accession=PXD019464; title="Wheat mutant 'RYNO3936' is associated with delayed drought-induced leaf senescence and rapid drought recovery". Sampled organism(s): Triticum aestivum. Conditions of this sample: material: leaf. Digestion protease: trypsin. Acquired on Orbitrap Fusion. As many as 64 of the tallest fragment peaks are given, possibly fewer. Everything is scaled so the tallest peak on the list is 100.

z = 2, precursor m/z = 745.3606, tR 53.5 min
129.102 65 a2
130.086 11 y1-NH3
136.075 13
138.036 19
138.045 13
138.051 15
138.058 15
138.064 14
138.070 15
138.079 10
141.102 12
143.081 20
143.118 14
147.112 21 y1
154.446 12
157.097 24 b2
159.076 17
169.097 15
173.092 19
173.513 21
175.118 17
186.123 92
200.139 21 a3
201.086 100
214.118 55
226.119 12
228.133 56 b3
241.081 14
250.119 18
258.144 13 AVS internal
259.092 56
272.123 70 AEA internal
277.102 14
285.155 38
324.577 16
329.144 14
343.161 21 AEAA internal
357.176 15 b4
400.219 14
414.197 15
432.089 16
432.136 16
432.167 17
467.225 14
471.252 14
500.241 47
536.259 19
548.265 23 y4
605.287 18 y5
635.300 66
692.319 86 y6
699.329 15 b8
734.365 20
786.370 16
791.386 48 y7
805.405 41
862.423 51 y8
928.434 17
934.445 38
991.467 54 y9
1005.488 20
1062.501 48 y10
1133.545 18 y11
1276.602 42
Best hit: GVAEAAEAVSGNTE[Carbamidomethyl]K
Conf.: low
Neutral mass: 1488.707 Da